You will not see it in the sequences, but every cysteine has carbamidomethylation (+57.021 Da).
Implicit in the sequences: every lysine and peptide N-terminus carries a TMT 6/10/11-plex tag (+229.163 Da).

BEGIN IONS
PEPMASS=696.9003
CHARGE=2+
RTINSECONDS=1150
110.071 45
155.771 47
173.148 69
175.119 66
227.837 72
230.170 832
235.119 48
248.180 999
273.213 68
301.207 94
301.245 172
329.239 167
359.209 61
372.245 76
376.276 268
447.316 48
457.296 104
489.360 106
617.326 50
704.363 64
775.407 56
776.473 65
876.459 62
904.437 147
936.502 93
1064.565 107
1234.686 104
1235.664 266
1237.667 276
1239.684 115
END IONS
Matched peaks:
* 230.170 = intact tag
* 301.245 = a1
* 329.239 = b1
* 376.276 = y1
* 457.296 = b2
* 489.360 = y2
* 617.326 = b3
* 704.363 = b4
* 775.407 = b5
* 776.473 = y5
* 904.437 = b6
* 936.502 = y6
* 1064.565 = y7
Leading candidate: VQCSAELK, 99%
Modified residues: only the fixed ones | Molecular formula: C54[13C]8H107N13[15N]2O18S | Intensity explained: 47% | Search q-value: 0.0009 | Protein match: Frizzled-1 (FZD1, Q9UP38) | Protein positions: 159-166 | Observed mass: 1391.786 Da

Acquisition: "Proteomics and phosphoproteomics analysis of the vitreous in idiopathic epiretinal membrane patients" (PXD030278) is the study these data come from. The sample material stems from Homo sapiens. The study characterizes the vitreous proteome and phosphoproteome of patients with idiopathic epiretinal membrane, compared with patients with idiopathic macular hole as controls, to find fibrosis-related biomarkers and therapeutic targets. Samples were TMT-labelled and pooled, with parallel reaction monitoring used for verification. The sample: material: vitreous humor. Protease for the digest: trypsin. Acquisition details: instrument Orbitrap Exploris 480, fragmentation HCD.